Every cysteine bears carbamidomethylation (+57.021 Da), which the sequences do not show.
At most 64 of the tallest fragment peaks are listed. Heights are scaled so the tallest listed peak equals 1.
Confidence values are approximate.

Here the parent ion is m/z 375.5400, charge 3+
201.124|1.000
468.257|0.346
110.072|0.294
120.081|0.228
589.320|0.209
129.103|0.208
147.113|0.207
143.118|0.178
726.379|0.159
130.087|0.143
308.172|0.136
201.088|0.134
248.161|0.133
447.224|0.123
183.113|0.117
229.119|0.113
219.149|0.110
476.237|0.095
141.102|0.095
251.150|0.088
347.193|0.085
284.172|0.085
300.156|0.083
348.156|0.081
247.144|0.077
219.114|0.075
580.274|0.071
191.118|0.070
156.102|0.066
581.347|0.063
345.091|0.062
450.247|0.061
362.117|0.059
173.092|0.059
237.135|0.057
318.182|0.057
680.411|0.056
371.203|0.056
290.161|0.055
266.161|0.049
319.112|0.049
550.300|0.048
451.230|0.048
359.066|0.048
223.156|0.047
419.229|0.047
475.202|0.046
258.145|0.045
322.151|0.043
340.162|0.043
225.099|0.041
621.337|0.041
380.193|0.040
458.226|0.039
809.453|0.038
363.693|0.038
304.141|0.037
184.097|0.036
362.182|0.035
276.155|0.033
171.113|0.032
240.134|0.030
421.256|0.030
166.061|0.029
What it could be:
* DLAVHLEAEK	probable
Mods: none | Monoisotopic mass: 1123.5873 Da | Explained intensity: 47% | From protein: Golgin subfamily A member 4 (GOLGA4, Q13439) | Location: 589-598 | Precursor neutral mass: 1123.598 Da | Stretches of unproven order: D1-L2
Marked peaks:
201.124|1.000 a(2)
468.257|0.346 ?
110.072|0.294 immonium H
120.081|0.228 ?
589.320|0.209 y(5)
129.103|0.208 y(1)-H2O
147.113|0.207 y(1)
143.118|0.178 ?
726.379|0.159 y(6)
130.087|0.143 y(1)-NH3
308.172|0.136 internal-AVH
201.088|0.134 ?
248.161|0.133 ?
447.224|0.123 ?
183.113|0.117 ?
229.119|0.113 b(2)
219.149|0.110 ?
476.237|0.095 y(4)
141.102|0.095 ?
251.150|0.088 ?
347.193|0.085 y(3)
284.172|0.085 ?
300.156|0.083 b(3)
348.156|0.081 ?
247.144|0.077 ?
219.114|0.075 ?
580.274|0.071 ?
191.118|0.070 ?
156.102|0.066 ?
581.347|0.063 ?
345.091|0.062 ?
450.247|0.061 ?
362.117|0.059 ?
173.092|0.059 ?
237.135|0.057 ?
318.182|0.057 ?
680.411|0.056 ?
371.203|0.056 ?
290.161|0.055 ?
266.161|0.049 ?
319.112|0.049 ?
550.300|0.048 ?
451.230|0.048 internal-HLEA
359.066|0.048 ?
223.156|0.047 ?
419.229|0.047 ?
475.202|0.046 ?
258.145|0.045 y(2)-H2O
322.151|0.043 ?
340.162|0.043 ?
225.099|0.041 ?
621.337|0.041 ?
380.193|0.040 internal-HLE
458.226|0.039 y(4)-H2O
809.453|0.038 ?
363.693|0.038 y(6)²⁺
304.141|0.037 ?
184.097|0.036 ?
362.182|0.035 internal-HLE-H2O
276.155|0.033 y(2)
171.113|0.032 ?
240.134|0.030 ?
421.256|0.030 internal-LAVH
166.061|0.029 ?

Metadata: The sample was taken from Homo sapiens. The proteins underwent trypsin digestion. Peptide fragmentation: HCD.